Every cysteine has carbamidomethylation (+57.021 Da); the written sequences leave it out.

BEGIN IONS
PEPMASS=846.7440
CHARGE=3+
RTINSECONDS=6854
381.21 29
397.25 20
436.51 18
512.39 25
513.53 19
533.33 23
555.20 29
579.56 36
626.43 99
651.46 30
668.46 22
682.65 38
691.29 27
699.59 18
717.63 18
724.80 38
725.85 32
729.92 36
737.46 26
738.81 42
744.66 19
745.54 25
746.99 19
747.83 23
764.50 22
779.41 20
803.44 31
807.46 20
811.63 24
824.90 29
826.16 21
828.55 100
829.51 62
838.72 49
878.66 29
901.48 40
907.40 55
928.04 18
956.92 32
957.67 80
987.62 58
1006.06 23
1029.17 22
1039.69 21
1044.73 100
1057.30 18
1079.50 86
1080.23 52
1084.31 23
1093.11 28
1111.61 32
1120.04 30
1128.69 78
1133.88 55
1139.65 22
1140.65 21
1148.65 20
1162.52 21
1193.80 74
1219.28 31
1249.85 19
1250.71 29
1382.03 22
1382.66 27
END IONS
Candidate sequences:
1) ILQSSSEVGYDAMLGDFVNMVEK[+6.0201]	0.99
Mass error: -0.9 ppm | Cleavages seen: 11 of 22 | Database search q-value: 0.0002 | Source protein: 60 kDa heat shock protein, mitochondrial (Hspd1, P63038) | Location: 494-516 | Organism: Mus musculus
Assigned peaks:
1044.73,y9
626.43,y5
1079.50,b20++
1193.80,b22++
987.62,y8
907.40,b17++
901.48,b9
682.65,b13-H2O++
579.56,y10++
956.92,b18++
1250.71,b12
381.21,y3
691.29,b13++
745.54,b7
512.39,y4
747.83,b14++
1139.65,y10-H2O

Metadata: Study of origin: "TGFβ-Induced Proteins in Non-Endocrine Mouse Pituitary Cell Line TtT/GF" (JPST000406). In terms of species, the sample is from Mus musculus. Sample conditions: strain: TtT/GF; material: cultured cells; silac mix: vehicle (light) and TGFβ (heavy); fraction: fraction 2. Proteins were digested with trypsin. Note that the instrument was LTQ Orbitrap. MS2 resolution: low (0.5 m/z tolerance).